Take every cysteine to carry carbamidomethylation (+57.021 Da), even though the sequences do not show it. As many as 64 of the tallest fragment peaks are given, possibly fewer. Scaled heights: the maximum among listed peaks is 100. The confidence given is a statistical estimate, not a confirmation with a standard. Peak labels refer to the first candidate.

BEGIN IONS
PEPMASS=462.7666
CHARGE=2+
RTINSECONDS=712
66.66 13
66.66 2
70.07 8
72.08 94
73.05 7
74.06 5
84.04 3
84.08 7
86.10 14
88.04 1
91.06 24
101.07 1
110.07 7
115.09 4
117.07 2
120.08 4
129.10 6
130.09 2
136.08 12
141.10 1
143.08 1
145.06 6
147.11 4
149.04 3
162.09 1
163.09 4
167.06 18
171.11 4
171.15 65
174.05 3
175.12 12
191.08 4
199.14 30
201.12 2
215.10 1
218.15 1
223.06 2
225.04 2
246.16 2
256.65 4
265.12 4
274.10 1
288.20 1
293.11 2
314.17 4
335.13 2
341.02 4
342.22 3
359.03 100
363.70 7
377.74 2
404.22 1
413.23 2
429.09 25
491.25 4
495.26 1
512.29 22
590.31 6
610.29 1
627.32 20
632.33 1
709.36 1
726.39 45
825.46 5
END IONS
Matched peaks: y1 at 175.12, y2 at 288.20, y4 at 512.29, y4++ at 256.65, y5 at 627.32, y5++ at 314.17, y6 at 726.39, y6++ at 363.70, y7 at 825.46, b2 at 199.14, y4-NH3 at 495.26, y5-NH3 at 610.29, y6-NH3 at 709.36, a2 at 171.15, int VD at 215.10, immonium V at 72.08, immonium L/I at 86.10, immonium D at 88.04, immonium H at 110.07
Best match: VVVDSHLR (confidence 0.99)
Modifications: none
Elemental formula: C40H69N13O12
Error: -0.2 ppm
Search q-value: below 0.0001
From protein: Riboflavin biosynthesis protein RibD (ribD, Q1D347)
Observed mass: 923.519 Da

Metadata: The sample analysed here came from Myxococcus xanthus DK 1622. Recorded for this sample: strain: DK1622 derivative. Digestion enzyme: trypsin. The peptides were measured on Q Exactive.